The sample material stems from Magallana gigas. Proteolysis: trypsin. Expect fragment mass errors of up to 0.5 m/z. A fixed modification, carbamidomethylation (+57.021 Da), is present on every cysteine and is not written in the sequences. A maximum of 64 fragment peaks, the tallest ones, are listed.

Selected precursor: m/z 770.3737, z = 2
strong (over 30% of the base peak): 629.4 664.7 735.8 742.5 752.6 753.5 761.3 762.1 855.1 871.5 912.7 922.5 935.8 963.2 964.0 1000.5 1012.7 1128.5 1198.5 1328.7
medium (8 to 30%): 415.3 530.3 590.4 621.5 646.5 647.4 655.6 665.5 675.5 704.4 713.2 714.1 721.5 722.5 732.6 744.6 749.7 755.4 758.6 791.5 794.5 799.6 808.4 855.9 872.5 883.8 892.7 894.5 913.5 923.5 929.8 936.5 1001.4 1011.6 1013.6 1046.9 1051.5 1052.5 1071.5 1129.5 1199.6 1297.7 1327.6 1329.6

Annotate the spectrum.
590.4 is y5, 721.5 is y6 +M, 808.4 is y7 +S, 922.5 is y8 +N, 1051.5 is y9 +E, 1198.5 is y10 +F, 1327.6 is y11 +E, 664.7 is y11^2, 714.1 is y12^2 +V, 704.4 is y6-NH3 or a6, 761.3 is p-H2O^2, 923.5 is y8 M+1, 1052.5 is y9 M+1, 1199.6 is y10 M+1

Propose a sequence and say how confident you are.
LVEFENSMNSLEK [0.99]

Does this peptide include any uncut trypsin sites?
No.